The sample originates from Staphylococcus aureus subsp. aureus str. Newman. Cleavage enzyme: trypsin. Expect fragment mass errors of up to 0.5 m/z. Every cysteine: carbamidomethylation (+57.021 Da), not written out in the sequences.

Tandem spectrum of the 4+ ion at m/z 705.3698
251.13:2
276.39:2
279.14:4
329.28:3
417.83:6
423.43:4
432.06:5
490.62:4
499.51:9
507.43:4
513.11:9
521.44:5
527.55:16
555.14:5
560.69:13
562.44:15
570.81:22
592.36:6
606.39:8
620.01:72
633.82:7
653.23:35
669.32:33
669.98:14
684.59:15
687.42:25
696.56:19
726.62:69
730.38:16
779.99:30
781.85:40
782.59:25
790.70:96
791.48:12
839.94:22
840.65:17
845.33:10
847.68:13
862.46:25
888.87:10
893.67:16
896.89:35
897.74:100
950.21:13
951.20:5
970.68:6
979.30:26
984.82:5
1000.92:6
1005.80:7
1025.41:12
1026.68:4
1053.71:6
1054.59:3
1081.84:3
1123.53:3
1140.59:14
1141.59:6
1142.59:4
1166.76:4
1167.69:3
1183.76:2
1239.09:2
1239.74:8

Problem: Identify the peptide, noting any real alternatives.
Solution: {"MFKVENLYDVQNVDVISHINTALR": "99%"}

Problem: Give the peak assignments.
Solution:
251.13	a2
279.14	b2
513.11	y9^2+ or b8^2+
527.55	y14^3+
560.69	y15^3+
562.44	y10^2+
570.81	b9^2+
620.01	y11^2+
653.23	y17^3+
669.32	y12^2+
684.59	b11^2+
687.42	y6
726.62	y13^2+
790.70	y14^2+
845.33	b7-17
847.68	y22^3+
862.46	b7
897.74	y16^2+
979.30	y17^2+
1025.41	b8
1026.68	y18-18^2+
1140.59	b9
1141.59	b9 isotope
1239.74	b10

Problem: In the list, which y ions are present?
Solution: y6, y10, y11, y12, y13, y14, y15, y16, y17 and y22.

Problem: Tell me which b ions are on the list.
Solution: b2, b7, b8, b9, b10 and b11.

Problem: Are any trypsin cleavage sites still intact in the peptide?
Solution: It contains 1, located after K3.

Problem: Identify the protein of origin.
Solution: Protein translocase subunit SecA 1 (secA1, A6QF62), residues 278 to 301.